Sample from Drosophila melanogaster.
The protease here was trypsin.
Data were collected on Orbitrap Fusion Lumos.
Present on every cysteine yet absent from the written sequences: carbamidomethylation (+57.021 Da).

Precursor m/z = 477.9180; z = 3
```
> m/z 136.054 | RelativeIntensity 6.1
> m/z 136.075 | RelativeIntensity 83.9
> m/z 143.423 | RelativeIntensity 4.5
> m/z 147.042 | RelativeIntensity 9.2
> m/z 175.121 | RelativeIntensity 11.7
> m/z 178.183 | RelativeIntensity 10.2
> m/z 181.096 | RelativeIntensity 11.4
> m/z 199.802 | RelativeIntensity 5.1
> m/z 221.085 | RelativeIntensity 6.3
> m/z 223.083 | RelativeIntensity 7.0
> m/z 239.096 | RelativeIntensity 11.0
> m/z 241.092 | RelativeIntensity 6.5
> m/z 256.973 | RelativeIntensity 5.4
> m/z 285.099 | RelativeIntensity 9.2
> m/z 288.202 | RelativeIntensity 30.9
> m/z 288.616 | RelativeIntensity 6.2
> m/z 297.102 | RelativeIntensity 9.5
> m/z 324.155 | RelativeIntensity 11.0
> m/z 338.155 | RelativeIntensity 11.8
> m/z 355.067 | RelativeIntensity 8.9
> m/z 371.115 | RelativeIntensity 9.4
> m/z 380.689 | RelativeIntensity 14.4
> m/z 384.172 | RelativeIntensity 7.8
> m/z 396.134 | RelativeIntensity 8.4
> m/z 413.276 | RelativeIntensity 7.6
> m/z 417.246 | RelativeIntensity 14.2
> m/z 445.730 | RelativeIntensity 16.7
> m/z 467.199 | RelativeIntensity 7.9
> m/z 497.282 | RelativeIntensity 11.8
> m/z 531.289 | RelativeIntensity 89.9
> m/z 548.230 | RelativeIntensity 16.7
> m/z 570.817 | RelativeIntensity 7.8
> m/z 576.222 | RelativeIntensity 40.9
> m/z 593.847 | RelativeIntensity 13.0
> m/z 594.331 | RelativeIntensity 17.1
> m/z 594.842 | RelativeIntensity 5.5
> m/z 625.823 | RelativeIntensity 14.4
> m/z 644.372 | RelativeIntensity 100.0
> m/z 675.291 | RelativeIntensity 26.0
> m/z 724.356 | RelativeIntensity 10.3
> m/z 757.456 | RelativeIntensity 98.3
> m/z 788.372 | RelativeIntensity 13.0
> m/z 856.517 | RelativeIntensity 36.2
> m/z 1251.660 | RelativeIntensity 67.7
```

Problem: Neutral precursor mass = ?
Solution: M = (m/z − 1.00728) × 3 = 1430.732 Da.

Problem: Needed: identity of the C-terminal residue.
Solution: R, arginine.

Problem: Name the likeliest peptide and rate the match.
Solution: YQM[Oxidation]HVLLNELR (near certain)

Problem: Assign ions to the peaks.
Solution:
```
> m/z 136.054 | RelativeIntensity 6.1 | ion n/a
> m/z 136.075 | RelativeIntensity 83.9 | ion imm Y
> m/z 143.423 | RelativeIntensity 4.5 | ion n/a
> m/z 147.042 | RelativeIntensity 9.2 | ion n/a
> m/z 175.121 | RelativeIntensity 11.7 | ion y1
> m/z 178.183 | RelativeIntensity 10.2 | ion n/a
> m/z 181.096 | RelativeIntensity 11.4 | ion n/a
> m/z 199.802 | RelativeIntensity 5.1 | ion n/a
> m/z 221.085 | RelativeIntensity 6.3 | ion n/a
> m/z 223.083 | RelativeIntensity 7.0 | ion n/a
> m/z 239.096 | RelativeIntensity 11.0 | ion n/a
> m/z 241.092 | RelativeIntensity 6.5 | ion n/a
> m/z 256.973 | RelativeIntensity 5.4 | ion n/a
> m/z 285.099 | RelativeIntensity 9.2 | ion int(M[Oxidation]H)
> m/z 288.202 | RelativeIntensity 30.9 | ion y2
> m/z 288.616 | RelativeIntensity 6.2 | ion b4^2
> m/z 297.102 | RelativeIntensity 9.5 | ion n/a
> m/z 324.155 | RelativeIntensity 11.0 | ion n/a
> m/z 338.155 | RelativeIntensity 11.8 | ion n/a
> m/z 355.067 | RelativeIntensity 8.9 | ion n/a
> m/z 371.115 | RelativeIntensity 9.4 | ion n/a
> m/z 380.689 | RelativeIntensity 14.4 | ion n/a
> m/z 384.172 | RelativeIntensity 7.8 | ion int(M[Oxidation]HV)
> m/z 396.134 | RelativeIntensity 8.4 | ion n/a
> m/z 413.276 | RelativeIntensity 7.6 | ion n/a
> m/z 417.246 | RelativeIntensity 14.2 | ion y3
> m/z 445.730 | RelativeIntensity 16.7 | ion n/a
> m/z 467.199 | RelativeIntensity 7.9 | ion n/a
> m/z 497.282 | RelativeIntensity 11.8 | ion n/a
> m/z 531.289 | RelativeIntensity 89.9 | ion y4
> m/z 548.230 | RelativeIntensity 16.7 | ion a4
> m/z 570.817 | RelativeIntensity 7.8 | ion y9^2
> m/z 576.222 | RelativeIntensity 40.9 | ion b4
> m/z 593.847 | RelativeIntensity 13.0 | ion n/a
> m/z 594.331 | RelativeIntensity 17.1 | ion n/a
> m/z 594.842 | RelativeIntensity 5.5 | ion n/a
> m/z 625.823 | RelativeIntensity 14.4 | ion n/a
> m/z 644.372 | RelativeIntensity 100.0 | ion y5
> m/z 675.291 | RelativeIntensity 26.0 | ion b5
> m/z 724.356 | RelativeIntensity 10.3 | ion n/a
> m/z 757.456 | RelativeIntensity 98.3 | ion y6
> m/z 788.372 | RelativeIntensity 13.0 | ion b6
> m/z 856.517 | RelativeIntensity 36.2 | ion y7
> m/z 1251.660 | RelativeIntensity 67.7 | ion y10-NH3
```

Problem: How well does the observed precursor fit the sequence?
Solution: By calculation the m/z is 477.9186, which means an error of -1.3 ppm.

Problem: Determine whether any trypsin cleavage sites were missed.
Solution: Count: 0.

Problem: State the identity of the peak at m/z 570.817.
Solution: m/z: 570.817 | Ion: y9^2 | Description: the last 9 residues (MHVLLNELR), charge 2+